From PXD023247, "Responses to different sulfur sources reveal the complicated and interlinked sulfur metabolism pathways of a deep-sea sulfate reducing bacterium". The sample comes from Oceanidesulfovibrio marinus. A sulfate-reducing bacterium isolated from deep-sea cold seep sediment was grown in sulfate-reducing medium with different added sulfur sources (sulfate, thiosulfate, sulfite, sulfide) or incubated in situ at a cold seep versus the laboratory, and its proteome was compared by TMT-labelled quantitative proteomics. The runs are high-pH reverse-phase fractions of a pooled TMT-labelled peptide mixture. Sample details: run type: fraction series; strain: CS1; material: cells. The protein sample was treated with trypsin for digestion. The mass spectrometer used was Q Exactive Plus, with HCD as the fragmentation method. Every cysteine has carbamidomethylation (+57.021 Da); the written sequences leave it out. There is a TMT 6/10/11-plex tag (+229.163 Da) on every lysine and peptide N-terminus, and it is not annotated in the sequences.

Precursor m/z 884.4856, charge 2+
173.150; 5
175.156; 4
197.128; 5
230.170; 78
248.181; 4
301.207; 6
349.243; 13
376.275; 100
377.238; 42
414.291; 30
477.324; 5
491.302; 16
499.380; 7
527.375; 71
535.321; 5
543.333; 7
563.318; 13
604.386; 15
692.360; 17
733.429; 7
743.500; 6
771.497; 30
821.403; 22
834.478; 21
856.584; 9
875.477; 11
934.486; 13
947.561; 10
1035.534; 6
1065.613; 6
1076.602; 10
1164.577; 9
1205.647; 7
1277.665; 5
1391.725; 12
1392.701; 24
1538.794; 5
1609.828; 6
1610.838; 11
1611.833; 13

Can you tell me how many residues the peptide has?
A total of 10 residues.

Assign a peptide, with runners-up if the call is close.
FWEEITELDK, probability 99%

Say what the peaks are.
y1 = 376.28, y2 = 491.30, y3 = 604.39, y4 = 733.43, y5 = 834.48, y6 = 947.56, y7 = 1076.60, y8 = 1205.65, y9 = 1391.73, b1 = 377.24, b2 = 563.32, b3 = 692.36, b4 = 821.40, b5 = 934.49, b6 = 1035.53, b7 = 1164.58, b8 = 1277.67, a1 = 349.24, a2 = 535.32, p-H2O++ = 875.48, tag ion = 230.17

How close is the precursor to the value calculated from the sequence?
Error +4.0 ppm vs. calculated m/z 884.4821.

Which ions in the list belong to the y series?
y1, y2, y3, y4, y5, y6, y7, y8 and y9.